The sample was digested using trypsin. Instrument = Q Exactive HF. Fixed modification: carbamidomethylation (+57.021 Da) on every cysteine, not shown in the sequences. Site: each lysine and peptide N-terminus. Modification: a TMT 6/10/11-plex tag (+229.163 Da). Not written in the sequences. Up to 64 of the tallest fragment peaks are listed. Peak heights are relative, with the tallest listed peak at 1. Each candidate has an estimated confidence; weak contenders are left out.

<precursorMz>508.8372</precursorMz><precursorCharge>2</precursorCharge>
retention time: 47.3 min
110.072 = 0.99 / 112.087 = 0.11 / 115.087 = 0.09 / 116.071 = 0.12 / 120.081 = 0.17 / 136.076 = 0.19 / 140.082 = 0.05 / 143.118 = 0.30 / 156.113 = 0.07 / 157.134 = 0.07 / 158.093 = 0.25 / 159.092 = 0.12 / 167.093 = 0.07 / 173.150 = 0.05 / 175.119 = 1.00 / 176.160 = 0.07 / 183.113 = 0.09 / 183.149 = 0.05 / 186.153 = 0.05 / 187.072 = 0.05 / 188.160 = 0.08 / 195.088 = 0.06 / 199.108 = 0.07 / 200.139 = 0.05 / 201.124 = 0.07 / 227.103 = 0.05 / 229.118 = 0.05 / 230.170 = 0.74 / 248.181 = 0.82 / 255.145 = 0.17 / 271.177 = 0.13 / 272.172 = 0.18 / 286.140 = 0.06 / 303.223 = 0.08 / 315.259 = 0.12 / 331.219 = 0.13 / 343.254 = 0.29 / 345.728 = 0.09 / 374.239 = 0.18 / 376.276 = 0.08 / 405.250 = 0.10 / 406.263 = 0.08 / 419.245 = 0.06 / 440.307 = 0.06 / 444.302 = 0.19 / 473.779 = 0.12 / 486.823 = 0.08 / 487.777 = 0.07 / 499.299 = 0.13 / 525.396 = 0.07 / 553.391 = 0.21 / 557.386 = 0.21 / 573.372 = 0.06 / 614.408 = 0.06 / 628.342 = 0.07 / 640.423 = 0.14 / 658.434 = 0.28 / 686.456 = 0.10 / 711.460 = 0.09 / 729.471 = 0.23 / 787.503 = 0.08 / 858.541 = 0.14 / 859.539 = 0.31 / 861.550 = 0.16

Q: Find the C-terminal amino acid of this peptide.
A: Arginine, i.e. R.

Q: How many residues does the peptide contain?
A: 7 residues.

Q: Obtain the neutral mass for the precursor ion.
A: Neutral mass = 2 × (m/z − 1.00728) = 1015.660 Da.

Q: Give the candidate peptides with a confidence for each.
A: TLLTAIR 99%

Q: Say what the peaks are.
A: imm R-NH3 112.087, y1-NH3 158.093, y1 175.119, intact tag 230.170, y2-NH3 271.177, a1 303.223, b1 331.219, b2 444.302, b3 557.386, y5 573.372, b4-H2O 640.423, b4 658.434, y6 686.456, b5-H2O 711.460, b5 729.471

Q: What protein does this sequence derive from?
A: Diguanylate cyclase (GGDEF domain) (Synpcc7942_1298, Q31NP1), residues 427 to 433 (not unique: other genes encoding it, 1).

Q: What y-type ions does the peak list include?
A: y1, y5 and y6.